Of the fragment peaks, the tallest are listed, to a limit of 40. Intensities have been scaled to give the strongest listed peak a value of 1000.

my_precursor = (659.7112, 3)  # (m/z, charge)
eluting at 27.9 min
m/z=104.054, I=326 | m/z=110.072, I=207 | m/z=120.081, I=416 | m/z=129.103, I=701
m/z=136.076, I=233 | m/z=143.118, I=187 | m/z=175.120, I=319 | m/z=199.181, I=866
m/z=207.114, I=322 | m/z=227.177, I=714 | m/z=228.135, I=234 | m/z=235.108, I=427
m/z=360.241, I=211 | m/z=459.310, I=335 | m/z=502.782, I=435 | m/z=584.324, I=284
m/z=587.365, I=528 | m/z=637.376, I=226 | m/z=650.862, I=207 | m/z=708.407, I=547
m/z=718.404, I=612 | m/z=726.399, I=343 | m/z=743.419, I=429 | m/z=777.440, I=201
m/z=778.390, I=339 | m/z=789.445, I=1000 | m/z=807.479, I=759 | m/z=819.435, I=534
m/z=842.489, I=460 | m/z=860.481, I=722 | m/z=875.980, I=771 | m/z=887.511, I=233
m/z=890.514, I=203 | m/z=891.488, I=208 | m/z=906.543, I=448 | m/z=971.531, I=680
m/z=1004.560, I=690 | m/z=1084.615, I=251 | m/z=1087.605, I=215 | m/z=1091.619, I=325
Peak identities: 360.24: y3 +GRK | 459.31: y4 +V | 587.37: y5 +Q | 718.40: y6 +M | 789.45: y7 +A | 860.48: y8 +A | 1087.61: y10 +NI | 726.40: y13++ +HNI | 819.44: y15++ +GE | 875.98: y16++ +I | 584.32: y16+++ | 227.18: b2 +LL | 777.44: b7 | 890.51: b8 +I | 1004.56: b9 +N | 502.78: b9++ | 129.10: y1-H2O | 199.18: a2 | 228.14: NI internal | 104.05: imm M | 110.07: imm H
Top candidate: LLIGEHNINIAAMQVGRK
Posterior probability: 99%
Mods: none
Formula: C86H149N27O24S
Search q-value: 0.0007
From protein: D-3-phosphoglycerate dehydrogenase (SAMN02745219_03140, A0A1M6LFM6)
Location: 472-489
Precursor neutral mass: 1976.112 Da

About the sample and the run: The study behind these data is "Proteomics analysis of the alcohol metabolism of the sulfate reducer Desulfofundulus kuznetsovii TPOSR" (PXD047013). The sample was prepared from Desulfofundulus sp. TPOSR. The sample: strain: TPOSR (DSM 110707); genome: GCF_011393055.1; material: cells; treatment: lactate (20 mM) as electron donor; time: mid-exponential phase. The sample was digested using trypsin. Fragmentation: HCD; instrument: Orbitrap Exploris 480.